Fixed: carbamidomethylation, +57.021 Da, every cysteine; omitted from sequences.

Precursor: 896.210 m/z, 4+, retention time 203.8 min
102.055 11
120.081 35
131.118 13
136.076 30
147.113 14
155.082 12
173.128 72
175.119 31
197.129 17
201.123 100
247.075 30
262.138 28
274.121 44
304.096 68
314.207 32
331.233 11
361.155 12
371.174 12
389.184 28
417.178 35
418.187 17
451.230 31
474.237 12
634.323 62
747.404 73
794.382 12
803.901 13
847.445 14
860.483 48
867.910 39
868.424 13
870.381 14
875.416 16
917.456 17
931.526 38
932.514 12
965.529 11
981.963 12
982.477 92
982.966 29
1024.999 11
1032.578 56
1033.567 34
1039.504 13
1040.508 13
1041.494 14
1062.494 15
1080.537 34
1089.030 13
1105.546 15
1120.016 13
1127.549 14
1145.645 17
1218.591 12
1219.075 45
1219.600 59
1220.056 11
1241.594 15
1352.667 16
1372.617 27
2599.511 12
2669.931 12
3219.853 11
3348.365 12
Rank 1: SIICPGYN[Deamidated]AVLHIHTCIEEVEITALICLVDK
Confidence: likely, 75%
Other contenders: SIICPGYNAVLHIHTCIEEVEITALICLVDK with an M+1 precursor, unlikely, 15%
The 1 Da shift has two readings: isotope or deamidation.
Protein: Eukaryotic peptide chain release factor GTP-binding subunit ERF3A (GSPT1, P15170)
Position in protein: 404-434
Precursor neutral mass: 3580.811 Da
Peak identities (top candidate): 201.12 is b2, 747.40 is y6, 173.13 is a2, 634.32 is y5, 1032.58 is y9, 860.48 is y7, 1219.08 is b21^2, 931.53 is y8, 314.21 is b3, 136.08 is imm Y, 262.14 is y2, 1145.65 is y10, 1352.67 is b24-H2O^2, 147.11 is y1, 1040.51 is b18^2, 474.24 is b4, 371.17 is ICP internal, 102.06 is imm E

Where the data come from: Organism: Homo sapiens. Conditions of this sample: material: prostate tissue, FFPE radical prostatectomy; method: Super-SILAC spike-in standard, Q Exactive; extract: whole cell protein extract, FASP digest, SAX fractionation. Protease for the digest: trypsin. Fragmentation = HCD.